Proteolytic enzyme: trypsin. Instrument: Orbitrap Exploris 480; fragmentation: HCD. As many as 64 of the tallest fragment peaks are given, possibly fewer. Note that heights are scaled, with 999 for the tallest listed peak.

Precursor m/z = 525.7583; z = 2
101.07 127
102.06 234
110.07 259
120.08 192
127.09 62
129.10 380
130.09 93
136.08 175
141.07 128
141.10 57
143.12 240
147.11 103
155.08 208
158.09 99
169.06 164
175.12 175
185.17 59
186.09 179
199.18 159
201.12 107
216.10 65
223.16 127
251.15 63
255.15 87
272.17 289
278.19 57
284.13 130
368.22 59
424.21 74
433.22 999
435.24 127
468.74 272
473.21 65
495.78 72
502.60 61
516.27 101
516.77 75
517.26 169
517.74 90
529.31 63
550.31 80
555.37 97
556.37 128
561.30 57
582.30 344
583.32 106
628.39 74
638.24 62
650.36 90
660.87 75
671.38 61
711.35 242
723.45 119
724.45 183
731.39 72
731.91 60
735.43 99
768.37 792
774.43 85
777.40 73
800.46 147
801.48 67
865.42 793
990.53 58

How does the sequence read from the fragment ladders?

The precursor ion (m/z 525.7583, charge 2+) has a neutral mass of 1049.502 Da.

The y series is read from the C-terminus and starts from water plus a proton (19.018):
y1 175.12: +156.10 = R
y2 272.17: +97.05 = P
y3 435.24: +163.07 = Y
y4 582.30: +147.06 = F
y5 711.35: +129.05 = E
y6 768.37: +57.02 = G
y7 865.42: +97.05 = P
Gap from the last y ion to MH+: 185.09 = a mass that would fit A + N, or G + Q

These singly charged ions give only part of the sequence: <185.09>PGEFYPR.

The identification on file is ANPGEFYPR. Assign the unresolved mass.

185.09 = AN (calculated 185.080)
Total: 1049.493 Da calculated, 1049.502 Da from the precursor.

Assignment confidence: secure, 99%
Fragment annotation:
* 102.06 = imm E
* 120.08 = imm F
* 127.09 = int(PG-CO)
* 136.08 = imm Y
* 155.08 = int(PG)
* 158.09 = a2
* 169.06 = b2-NH3
* 175.12 = y1
* 186.09 = b2
* 255.15 = a3
* 272.17 = y2
* 284.13 = int(PGE)
* 424.21 = y7-H2O++
* 433.22 = y7++
* 435.24 = y3
* 582.30 = y4
* 711.35 = y5
* 768.37 = y6
* 865.42 = y7